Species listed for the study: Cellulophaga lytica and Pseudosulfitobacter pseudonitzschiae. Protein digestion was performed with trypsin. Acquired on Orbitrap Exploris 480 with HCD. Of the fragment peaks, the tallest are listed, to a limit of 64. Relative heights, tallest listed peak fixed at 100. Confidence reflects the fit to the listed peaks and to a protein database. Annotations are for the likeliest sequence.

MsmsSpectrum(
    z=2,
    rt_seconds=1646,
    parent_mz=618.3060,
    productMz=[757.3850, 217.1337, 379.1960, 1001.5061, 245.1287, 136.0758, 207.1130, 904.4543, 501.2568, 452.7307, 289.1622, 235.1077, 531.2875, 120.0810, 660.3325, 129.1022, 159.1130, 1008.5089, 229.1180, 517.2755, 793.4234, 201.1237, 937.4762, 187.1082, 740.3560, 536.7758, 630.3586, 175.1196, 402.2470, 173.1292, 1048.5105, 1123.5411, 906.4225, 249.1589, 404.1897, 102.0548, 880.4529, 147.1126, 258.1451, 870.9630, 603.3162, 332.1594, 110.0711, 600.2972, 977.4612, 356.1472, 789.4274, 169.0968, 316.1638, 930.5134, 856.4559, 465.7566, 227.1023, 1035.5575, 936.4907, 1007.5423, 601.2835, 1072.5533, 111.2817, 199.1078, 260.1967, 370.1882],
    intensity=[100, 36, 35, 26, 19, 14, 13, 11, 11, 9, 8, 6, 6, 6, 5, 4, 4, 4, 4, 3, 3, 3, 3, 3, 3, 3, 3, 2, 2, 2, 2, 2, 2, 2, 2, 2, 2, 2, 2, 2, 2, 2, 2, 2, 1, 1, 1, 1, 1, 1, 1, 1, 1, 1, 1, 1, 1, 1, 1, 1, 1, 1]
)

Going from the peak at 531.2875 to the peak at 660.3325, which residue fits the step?
It works out to 129.0450, which fits glutamate (E) (residue mass 129.0426).

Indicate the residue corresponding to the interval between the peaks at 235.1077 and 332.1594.
The distance between the peaks is 97.0517, which fits the residue mass of proline (P), 97.0528.

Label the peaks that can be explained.
m/z 175.1196: y1 +R
m/z 289.1622: y2 +N
m/z 402.2470: y3 +I
m/z 531.2875: y4 +E
m/z 660.3325: y5 +E
m/z 757.3850: y6 +P
m/z 379.1960: y6(2+)
m/z 904.4543: y7 +F
m/z 452.7307: y7(2+)
m/z 1001.5061: y8 +P
m/z 501.2568: y8(2+)
m/z 1072.5533: y9 +A
m/z 536.7758: y9(2+)
m/z 235.1077: b2 +YA
m/z 332.1594: b3 +P
m/z 740.3560: y6-NH3
m/z 370.1882: y6-H2O(2+)
m/z 207.1130: a2
m/z 169.0968: internal AP
m/z 199.1078: internal PE-CO
m/z 217.1337: internal PF-CO
m/z 227.1023: internal PE
m/z 245.1287: internal PF
m/z 316.1638: internal APF
m/z 356.1472: internal PEE
m/z 102.0548: immonium E
m/z 120.0810: immonium F
m/z 136.0758: immonium Y

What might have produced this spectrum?
YAPFPEEINR
Estimated probability: 99%
Alternative assignments: n/a

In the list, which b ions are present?
b2 and b3.

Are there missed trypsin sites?
The peptide contains none.